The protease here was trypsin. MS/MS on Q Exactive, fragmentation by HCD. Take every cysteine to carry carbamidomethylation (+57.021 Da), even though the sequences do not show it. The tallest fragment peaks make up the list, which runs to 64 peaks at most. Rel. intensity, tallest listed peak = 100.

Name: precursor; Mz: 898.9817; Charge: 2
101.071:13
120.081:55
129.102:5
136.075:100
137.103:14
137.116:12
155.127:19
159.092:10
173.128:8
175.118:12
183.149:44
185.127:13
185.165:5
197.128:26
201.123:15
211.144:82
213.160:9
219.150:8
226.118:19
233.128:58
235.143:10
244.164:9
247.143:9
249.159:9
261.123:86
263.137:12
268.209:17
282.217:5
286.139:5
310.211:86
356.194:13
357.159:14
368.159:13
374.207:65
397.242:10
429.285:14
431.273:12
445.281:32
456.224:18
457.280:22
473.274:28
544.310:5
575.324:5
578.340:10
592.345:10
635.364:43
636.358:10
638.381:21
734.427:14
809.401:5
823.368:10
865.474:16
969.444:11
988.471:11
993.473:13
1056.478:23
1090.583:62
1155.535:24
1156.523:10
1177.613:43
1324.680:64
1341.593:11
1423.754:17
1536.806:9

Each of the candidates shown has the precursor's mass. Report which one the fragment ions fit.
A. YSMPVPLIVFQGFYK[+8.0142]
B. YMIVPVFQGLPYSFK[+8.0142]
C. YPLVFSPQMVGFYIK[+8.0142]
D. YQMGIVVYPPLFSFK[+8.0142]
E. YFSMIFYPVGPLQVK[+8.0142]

The answer is C, YPLVFSPQMVGFYIK[+8.0142]. b and y ions with a match: 1 for A, 1 for B, 14 for C, 1 for D and 2 for E.

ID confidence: confident, 99%
Fragment matches: 101.07 is imm. Q, 120.08 is imm. F, 136.08 is imm. Y, 137.12 is y1-18, 155.13 is y1, 183.15 is int. PL-28, 185.17 is int. LV-28, 211.14 is int. PL, 213.16 is int. LV, 219.15 is int. VF-28, 226.12 is int. PQ, 233.13 is a2, 247.14 is int. VF, 261.12 is b2, 268.21 is y2, 310.21 is int. PLV, 356.19 is b3-18, 357.16 is int. PQM, 368.16 is int. GFY, 374.21 is b3, 431.27 is y3, 445.28 is a4, 456.22 is int. PQMV, 457.28 is int. PLVF, 473.27 is b4, 544.31 is int. PLVFS, 578.34 is y4, 635.36 is y5, 734.43 is y6, 865.47 is y7, 1090.58 is y9, 1177.61 is y10, 1324.68 is y11, 1423.75 is y12